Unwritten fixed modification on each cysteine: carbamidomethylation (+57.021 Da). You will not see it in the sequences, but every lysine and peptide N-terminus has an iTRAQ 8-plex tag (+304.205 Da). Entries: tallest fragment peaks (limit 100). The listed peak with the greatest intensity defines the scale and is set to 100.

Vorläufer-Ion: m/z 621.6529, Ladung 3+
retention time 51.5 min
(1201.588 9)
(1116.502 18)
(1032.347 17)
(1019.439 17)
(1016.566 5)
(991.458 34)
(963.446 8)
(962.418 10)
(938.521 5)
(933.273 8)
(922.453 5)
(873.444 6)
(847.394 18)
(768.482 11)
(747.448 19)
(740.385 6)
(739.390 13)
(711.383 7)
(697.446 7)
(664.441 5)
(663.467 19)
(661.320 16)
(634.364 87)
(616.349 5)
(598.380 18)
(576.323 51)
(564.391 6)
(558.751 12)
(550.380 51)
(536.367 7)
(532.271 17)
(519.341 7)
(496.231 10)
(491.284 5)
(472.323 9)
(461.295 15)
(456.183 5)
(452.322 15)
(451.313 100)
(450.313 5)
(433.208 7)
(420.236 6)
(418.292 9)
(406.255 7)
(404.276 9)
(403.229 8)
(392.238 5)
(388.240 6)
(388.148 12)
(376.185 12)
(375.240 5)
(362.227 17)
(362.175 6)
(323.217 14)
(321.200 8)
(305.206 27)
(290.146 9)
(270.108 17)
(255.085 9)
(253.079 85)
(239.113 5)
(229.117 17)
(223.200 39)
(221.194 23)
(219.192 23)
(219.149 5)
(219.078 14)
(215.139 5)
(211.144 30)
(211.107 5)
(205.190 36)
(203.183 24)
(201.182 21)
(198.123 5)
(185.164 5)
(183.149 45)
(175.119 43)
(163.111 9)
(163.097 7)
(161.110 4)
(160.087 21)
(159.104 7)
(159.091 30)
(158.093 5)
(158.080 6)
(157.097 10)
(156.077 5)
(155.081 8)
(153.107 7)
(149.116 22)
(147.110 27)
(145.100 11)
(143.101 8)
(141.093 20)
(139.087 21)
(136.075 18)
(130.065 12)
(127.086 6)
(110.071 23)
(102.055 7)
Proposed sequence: TLDLPGDWEELDR
Match confidence: firm, 99%
Mass error: +0.2 ppm | Cleavages seen: 12 of 12 | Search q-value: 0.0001 | Protein's organism: Penaeus vannamei
Peak annotations:
b3 634.364
y1 175.119
W immonium 159.091
b4 747.448
y6 847.394
y9 1116.502
y8 1019.439
y4 532.271
internal PGD 270.108
y5 661.320
y9 2+ 558.751
y7 962.418
y2 290.146
y3 403.229
b1 406.255
E immonium 102.055
b2 519.341
b7 1016.566
b3-H2O 616.349
y1-NH3 158.093

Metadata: The sample comes from Penaeus vannamei. enzyme=trypsin. Mass spectrometer used: Q Exactive HF.